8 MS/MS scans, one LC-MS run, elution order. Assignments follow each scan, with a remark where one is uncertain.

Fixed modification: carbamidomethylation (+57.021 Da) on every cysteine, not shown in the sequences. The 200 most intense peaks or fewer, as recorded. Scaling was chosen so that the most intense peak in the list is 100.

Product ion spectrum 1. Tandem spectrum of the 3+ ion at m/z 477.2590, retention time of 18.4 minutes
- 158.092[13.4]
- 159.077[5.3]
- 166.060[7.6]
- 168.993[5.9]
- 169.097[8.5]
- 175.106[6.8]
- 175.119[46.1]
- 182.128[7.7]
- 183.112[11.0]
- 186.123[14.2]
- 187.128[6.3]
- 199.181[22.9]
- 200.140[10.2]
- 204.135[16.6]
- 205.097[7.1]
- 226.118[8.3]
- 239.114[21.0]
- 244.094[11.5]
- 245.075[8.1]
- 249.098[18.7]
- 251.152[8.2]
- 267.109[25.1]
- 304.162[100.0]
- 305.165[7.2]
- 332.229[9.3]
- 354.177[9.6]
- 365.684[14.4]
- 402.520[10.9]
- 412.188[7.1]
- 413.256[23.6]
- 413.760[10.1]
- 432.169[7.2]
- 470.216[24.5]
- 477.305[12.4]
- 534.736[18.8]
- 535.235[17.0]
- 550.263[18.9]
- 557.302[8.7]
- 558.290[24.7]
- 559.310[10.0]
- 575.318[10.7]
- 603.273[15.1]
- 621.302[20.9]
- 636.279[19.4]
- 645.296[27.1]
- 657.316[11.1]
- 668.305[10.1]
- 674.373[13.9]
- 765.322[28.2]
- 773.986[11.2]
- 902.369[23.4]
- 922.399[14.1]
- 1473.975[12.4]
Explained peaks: 204.135 -> y2; 332.229 -> y3; 575.318 -> y5; 674.373 -> y6; 186.123 -> b2; 413.256 -> b4; 657.316 -> b6; 557.302 -> y5-H2O; 558.290 -> y5-NH3; 169.097 -> b2-NH3
Best hit: GKQVEDVVQDKGK - 0.98
Formula: C60H104N18O22
Protein match: Transitional endoplasmic reticulum ATPase 1 (MMYC01_201577, A0A175WBX4)
Order not fixed by the main ion series: G1-K2, Q3-V4, E5-D6, Q9-D10, G12-K13

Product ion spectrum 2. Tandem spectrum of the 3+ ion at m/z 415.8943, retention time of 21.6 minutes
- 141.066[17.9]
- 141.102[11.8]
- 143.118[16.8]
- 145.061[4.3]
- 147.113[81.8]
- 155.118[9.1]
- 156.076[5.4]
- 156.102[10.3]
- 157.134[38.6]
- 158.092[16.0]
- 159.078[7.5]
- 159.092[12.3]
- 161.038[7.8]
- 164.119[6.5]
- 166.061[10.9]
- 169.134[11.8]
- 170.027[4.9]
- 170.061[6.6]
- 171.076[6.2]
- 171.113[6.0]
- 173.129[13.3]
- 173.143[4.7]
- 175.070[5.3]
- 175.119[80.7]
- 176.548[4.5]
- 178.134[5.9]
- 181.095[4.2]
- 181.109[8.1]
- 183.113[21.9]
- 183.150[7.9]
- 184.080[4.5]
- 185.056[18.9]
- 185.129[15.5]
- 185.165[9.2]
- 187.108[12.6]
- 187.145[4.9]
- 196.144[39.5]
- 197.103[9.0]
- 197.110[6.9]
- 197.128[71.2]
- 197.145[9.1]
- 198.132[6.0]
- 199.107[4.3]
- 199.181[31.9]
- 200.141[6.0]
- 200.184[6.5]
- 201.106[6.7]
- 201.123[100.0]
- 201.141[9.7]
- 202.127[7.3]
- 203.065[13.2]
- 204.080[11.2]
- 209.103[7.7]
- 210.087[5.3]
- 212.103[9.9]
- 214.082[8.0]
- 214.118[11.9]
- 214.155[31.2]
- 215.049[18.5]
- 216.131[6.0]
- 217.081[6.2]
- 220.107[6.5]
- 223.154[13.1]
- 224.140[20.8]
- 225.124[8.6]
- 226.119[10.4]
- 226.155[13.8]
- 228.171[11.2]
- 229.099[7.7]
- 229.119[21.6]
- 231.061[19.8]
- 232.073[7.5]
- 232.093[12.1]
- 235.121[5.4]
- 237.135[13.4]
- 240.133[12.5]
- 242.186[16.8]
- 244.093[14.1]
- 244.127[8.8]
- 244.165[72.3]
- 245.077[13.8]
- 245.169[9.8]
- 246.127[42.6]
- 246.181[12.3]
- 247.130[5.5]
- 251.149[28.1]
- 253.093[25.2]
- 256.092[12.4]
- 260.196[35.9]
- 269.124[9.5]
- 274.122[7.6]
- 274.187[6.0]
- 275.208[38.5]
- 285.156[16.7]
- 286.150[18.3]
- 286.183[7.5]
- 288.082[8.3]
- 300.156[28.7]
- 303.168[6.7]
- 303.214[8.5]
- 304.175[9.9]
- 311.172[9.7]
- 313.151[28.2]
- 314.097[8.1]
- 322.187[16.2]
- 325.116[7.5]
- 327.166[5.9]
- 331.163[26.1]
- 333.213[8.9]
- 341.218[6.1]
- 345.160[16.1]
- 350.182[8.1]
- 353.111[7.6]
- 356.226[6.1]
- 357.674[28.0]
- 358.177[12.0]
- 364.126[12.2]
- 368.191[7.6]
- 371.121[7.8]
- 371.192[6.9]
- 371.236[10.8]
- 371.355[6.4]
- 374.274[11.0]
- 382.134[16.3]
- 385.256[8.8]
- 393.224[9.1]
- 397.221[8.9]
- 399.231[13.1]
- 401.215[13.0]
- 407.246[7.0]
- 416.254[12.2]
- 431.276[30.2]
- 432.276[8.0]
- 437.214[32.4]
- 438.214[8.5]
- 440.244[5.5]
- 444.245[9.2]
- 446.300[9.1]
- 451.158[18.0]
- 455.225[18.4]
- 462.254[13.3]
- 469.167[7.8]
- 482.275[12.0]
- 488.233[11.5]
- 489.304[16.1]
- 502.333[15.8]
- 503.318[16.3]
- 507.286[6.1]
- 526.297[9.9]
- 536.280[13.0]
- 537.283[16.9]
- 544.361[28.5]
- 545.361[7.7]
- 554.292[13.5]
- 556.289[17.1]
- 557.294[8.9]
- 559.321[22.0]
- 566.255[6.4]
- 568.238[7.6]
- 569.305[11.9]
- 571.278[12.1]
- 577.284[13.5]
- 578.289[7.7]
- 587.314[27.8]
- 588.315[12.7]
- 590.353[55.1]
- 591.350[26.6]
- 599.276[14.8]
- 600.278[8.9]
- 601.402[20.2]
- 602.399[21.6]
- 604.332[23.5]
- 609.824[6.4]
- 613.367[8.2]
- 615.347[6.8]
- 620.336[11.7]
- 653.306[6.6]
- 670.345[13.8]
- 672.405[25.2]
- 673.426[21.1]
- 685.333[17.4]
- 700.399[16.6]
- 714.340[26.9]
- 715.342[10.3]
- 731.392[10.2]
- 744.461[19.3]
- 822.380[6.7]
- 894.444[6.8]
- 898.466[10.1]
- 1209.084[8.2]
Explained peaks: 147.113 -> y1; 275.208 -> y2; 374.274 -> y3; 489.304 -> y4; 673.426 -> y6; 744.461 -> y7; 229.119 -> b2; 201.123 -> a2; 202.127 -> a2 isotope
Best hit: LDDGTAAIDVKK - 0.95
Formula: C53H92N14O20
Protein match: Replication factor A protein 2 (MMYC01_205912, A0A175W2E2)
Order not fixed by the main ion series: L1-D2, D3-T5, A7-I8

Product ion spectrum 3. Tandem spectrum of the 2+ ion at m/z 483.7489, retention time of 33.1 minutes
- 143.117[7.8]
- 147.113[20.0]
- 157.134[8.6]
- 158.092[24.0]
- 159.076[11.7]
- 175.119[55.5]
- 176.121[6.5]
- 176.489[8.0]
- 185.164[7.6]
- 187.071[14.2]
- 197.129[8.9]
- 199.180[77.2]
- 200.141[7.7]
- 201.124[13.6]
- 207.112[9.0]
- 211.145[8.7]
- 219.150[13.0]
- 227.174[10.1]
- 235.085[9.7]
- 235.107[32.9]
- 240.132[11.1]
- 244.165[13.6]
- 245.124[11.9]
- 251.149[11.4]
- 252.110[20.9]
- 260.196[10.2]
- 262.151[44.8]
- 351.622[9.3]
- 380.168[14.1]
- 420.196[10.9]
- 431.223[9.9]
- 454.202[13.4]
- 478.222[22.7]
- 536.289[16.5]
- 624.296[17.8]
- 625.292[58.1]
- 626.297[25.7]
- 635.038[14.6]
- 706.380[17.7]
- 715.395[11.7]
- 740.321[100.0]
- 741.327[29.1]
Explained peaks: 175.119 -> y1; 262.151 -> y2; 478.222 -> y4; 625.292 -> y5; 740.321 -> y6; 227.174 -> b2; 158.092 -> y1-NH3; 245.124 -> y2-NH3; 199.180 -> a2; 207.112 -> int. FS-CO; 235.107 -> int. FS; 176.121 -> y1 isotope; 626.297 -> y5 isotope; 741.327 -> y6 isotope
Best hit: LIDFSESR - 0.85
Formula: C42H67N11O15
Protein match: Serine/threonine-protein kinase srk1 (MMYC01_203518, A0A175W7C1)
Order not fixed by the main ion series: S5-E6

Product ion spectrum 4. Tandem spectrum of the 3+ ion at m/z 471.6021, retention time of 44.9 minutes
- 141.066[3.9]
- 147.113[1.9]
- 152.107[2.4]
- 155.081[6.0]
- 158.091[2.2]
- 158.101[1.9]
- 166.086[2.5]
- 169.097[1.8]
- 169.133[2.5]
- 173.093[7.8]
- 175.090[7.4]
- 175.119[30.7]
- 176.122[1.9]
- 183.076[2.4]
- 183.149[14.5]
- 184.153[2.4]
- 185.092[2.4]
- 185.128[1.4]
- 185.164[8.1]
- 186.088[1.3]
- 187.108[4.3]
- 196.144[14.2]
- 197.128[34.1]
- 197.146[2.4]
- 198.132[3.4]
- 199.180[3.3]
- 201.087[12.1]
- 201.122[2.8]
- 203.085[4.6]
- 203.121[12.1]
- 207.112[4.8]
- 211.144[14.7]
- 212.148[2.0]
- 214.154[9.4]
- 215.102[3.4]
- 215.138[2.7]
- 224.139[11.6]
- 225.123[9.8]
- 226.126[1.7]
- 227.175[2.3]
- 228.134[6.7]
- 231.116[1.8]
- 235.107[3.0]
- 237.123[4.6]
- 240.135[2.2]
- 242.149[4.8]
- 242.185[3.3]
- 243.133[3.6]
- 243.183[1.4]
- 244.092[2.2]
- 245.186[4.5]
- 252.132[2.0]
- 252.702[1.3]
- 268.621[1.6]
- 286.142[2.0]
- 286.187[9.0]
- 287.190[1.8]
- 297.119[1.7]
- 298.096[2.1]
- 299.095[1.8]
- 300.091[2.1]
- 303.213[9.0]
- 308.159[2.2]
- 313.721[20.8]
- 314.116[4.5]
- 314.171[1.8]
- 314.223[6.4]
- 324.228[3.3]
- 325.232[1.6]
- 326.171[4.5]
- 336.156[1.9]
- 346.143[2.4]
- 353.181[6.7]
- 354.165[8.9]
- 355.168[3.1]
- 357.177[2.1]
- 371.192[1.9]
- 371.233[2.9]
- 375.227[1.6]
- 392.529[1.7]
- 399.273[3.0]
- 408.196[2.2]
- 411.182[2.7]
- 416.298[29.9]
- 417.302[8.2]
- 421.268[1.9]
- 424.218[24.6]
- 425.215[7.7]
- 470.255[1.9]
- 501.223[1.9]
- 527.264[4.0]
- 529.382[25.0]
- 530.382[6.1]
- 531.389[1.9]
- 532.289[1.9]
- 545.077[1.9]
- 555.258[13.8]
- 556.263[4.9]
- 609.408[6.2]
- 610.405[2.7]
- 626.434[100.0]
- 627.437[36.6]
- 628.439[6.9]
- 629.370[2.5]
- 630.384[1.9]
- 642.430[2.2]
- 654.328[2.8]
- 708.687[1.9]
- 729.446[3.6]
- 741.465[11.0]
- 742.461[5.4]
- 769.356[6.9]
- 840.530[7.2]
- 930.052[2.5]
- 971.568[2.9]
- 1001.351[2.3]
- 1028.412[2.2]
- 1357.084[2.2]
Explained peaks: none
Best hit: unassigned

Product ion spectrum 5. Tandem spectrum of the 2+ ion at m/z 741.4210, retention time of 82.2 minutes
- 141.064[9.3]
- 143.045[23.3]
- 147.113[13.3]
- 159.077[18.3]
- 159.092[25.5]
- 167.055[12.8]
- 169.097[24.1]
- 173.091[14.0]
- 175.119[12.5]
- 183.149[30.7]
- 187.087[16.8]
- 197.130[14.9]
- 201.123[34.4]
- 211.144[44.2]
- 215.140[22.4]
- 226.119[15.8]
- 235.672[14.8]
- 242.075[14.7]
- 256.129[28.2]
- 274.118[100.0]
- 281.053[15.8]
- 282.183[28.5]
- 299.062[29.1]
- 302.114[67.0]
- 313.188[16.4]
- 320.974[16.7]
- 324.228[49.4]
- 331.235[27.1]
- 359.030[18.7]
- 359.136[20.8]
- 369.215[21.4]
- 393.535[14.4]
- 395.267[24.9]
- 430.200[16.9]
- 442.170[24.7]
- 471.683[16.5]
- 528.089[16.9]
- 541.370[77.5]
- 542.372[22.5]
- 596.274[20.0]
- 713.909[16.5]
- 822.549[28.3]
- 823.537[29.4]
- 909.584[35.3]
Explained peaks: none
Best hit: not identified

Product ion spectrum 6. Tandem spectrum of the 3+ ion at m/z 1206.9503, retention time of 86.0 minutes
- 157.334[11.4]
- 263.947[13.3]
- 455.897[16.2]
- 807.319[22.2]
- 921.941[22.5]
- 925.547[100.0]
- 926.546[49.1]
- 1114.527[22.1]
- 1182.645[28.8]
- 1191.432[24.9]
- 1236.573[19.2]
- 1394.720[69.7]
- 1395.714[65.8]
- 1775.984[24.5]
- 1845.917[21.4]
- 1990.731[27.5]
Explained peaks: 925.547 -> y8; 1182.645 -> y11; 1394.720 -> y13; 926.546 -> y8 isotope; 1395.714 -> y13 isotope
Best hit: APEVDEPSRWPPASPIDPLAVPDAADPVVQDLVR - 0.60

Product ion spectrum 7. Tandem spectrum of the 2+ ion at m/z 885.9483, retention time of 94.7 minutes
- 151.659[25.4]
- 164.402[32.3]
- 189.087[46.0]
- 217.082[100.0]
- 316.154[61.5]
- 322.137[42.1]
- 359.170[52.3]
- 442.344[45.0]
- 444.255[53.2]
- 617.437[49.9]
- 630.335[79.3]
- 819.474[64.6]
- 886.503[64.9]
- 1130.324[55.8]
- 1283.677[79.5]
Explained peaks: 819.474 -> y7; 1283.677 -> y11; 217.082 -> b2; 316.154 -> b3; 189.087 -> a2
Best hit: SEVATTFTDEILAAFR - 0.80

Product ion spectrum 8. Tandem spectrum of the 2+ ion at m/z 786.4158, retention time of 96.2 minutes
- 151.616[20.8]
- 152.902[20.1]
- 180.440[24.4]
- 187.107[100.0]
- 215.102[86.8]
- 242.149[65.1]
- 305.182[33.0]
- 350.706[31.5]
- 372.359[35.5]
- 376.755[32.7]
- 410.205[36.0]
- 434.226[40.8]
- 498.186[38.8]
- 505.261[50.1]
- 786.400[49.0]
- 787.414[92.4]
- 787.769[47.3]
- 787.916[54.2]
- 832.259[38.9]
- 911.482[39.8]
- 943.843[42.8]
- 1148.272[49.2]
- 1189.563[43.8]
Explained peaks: 305.182 -> y3; 434.226 -> y4; 505.261 -> y5; 215.102 -> b2; 187.107 -> a2; 242.149 -> int. AVA
Best hit: DVLQALEQAVAESAK - 0.80

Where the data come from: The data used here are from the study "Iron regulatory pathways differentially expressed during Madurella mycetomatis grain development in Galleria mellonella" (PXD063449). The sample analysed here came from Madurella mycetomatis. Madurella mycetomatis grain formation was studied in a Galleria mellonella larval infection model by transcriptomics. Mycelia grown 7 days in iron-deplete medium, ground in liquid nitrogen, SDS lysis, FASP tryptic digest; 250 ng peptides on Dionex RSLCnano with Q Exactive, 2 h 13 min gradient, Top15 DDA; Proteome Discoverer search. Digestion enzyme: trypsin. Acquisition details: instrument Q Exactive, fragmentation HCD.